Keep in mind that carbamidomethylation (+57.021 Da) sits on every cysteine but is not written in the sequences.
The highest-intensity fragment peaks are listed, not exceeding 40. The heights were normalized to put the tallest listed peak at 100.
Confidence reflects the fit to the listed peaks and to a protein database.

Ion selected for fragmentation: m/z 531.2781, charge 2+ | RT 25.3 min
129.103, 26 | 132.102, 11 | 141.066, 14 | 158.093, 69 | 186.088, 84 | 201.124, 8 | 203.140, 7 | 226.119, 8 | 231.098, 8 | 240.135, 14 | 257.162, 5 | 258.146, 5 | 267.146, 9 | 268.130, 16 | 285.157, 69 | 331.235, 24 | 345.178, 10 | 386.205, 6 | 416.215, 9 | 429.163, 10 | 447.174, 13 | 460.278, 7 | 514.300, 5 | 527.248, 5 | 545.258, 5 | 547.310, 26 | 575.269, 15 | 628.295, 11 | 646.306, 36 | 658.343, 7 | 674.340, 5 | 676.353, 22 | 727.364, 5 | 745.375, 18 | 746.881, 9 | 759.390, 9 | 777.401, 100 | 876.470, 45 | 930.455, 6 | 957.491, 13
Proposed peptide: NAVTESEKAL, firm
PTMs: none
Elemental formula: C44H76N12O18
Calculated monoisotopic mass: 1060.5401 Da
Precursor mass error: +1.5 ppm
Cleavages seen: 8 of 9
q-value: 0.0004
Precursor neutral mass: 1060.542 Da
Annotated peaks:
777.401	y7
186.088	b2
158.093	a2
285.157	b3
876.470	y8
547.310	y5
331.235	y3
676.353	y6
268.130	b3-NH3
240.135	internal EK-H2O
447.174	internal TESE
132.102	y1
345.178	internal SEK
416.215	internal SEKA
759.390	y7-H2O
267.146	b3-H2O
231.098	internal TE
201.124	internal VT
203.140	y2
460.278	y4
658.343	y6-H2O
386.205	b4
930.455	b9
257.162	a3
258.146	internal EK

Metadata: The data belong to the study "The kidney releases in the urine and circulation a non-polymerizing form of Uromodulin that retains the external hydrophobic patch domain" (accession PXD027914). The sample is from Homo sapiens. Experimental condition: method: Orbitrap Fusion Lumos, chymotrypsin digest, EThcD. The protease here was chymotrypsin. Fragmented by HCD.